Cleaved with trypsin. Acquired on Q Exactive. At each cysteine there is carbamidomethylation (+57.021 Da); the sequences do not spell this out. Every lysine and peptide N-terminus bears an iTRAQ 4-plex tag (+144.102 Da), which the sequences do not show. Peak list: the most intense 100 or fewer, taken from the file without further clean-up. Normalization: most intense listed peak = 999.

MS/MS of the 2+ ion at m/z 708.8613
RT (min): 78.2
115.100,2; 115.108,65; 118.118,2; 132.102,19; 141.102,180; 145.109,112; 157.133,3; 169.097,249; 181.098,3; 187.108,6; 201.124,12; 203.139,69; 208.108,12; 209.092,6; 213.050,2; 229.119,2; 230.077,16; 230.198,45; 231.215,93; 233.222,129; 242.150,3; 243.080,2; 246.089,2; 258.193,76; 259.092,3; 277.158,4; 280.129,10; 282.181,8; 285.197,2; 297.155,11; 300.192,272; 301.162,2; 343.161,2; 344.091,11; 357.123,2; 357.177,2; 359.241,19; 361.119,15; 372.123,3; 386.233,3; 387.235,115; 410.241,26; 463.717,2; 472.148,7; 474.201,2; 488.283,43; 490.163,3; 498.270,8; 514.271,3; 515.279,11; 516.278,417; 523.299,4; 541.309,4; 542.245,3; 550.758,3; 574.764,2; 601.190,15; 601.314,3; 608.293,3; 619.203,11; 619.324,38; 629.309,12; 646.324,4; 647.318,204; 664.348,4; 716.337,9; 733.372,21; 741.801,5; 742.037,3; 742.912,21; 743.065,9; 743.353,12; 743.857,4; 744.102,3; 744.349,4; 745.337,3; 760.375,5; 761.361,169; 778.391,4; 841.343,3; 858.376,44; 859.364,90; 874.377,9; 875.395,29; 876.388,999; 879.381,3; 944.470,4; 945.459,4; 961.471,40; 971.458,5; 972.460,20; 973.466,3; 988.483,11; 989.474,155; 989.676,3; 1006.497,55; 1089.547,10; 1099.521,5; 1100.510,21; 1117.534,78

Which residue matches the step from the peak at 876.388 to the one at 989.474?
The difference is 113.086, which corresponds to leucine or isoleucine (L/I), residue mass 113.084.

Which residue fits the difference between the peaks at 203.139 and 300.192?
The distance between the peaks is 97.053, which fits the residue mass of proline (P), 97.053.

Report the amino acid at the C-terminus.
The residue is leucine or isoleucine (L/I).

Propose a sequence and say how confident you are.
{"IEEMNDLQPAL": 0.99}

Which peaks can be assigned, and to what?
876.388 is b6 | 516.278 is b3 | 300.192 is y3 | 169.097 is internal-PA | 647.318 is b4 | 141.102 is internal-PA-CO | 761.361 is b5 | 989.474 is b7 | 387.235 is b2 | 145.109 is whole tag | 859.364 is b6-NH3 | 1117.534 is b8 | 258.193 is b1 | 203.139 is y2 | 115.108 is reporter | 230.198 is a1 | 858.376 is b6-H2O | 488.283 is a3 | 961.471 is a7 | 619.324 is a4 | 410.241 is y4-H2O | 1100.510 is b8-NH3 | 359.241 is a2 | 132.102 is y1 | 230.077 is internal-ND | 361.119 is internal-MND | 743.353 is b5-H2O | 629.309 is b4-H2O | 201.124 is internal-DL-CO | 297.155 is internal-QPA | 498.270 is b3-H2O | 282.181 is y3-H2O | 1099.521 is b8-H2O | 971.458 is b7-H2O | 744.349 is b5-H2O iso1 | 259.092 is internal-EE | 242.150 is internal-LQ | 490.163 is internal-EMND | 229.119 is internal-DL | 357.177 is internal-DLQ | 246.089 is internal-MN | 474.201 is internal-MNDL | 343.161 is internal-NDL

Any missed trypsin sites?
The peptide contains none.